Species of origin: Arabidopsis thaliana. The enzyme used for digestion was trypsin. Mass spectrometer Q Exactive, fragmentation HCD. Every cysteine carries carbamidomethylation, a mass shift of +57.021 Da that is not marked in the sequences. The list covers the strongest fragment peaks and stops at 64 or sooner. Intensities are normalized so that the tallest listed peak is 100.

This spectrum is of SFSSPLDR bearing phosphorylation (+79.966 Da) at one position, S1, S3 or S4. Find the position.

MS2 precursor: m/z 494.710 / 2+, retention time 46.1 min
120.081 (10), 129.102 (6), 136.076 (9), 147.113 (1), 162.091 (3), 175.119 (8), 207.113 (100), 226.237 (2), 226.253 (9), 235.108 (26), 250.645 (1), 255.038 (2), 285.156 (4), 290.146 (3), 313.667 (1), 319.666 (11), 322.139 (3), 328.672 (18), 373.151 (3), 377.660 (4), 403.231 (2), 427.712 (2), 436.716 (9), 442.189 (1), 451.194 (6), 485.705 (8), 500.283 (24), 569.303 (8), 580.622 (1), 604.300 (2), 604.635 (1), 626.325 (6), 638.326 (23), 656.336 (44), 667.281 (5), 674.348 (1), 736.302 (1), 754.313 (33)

The modified residue is S4: SFSS[Phospho]PLDR. b3 at 322.139 and y5 at 667.281 will fit S4 but will not fit S3. b2 at 235.108, y7++ at 451.194 and y6 at 754.313: consistent with S4, not with S1.

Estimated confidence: confident
Peak annotations:
* 175.119 = y1
* 290.146 = y2
* 403.231 = y3
* 500.283 = y4
* 250.645 = y4++
* 667.281 = y5
* 754.313 = y6
* 377.660 = y6++
* 451.194 = y7++
* 235.108 = b2
* 322.139 = b3
* 569.303 = y5-H3PO4
* 285.156 = y5-H3PO4++
* 656.336 = y6-H3PO4
* 736.302 = y6-H2O
* 328.672 = y6-H3PO4++
* 442.189 = y7-H2O++
* 207.113 = a2
* 485.705 = precursor-H2O++
* 255.038 = int SS[Phospho]
* 120.081 = imm. F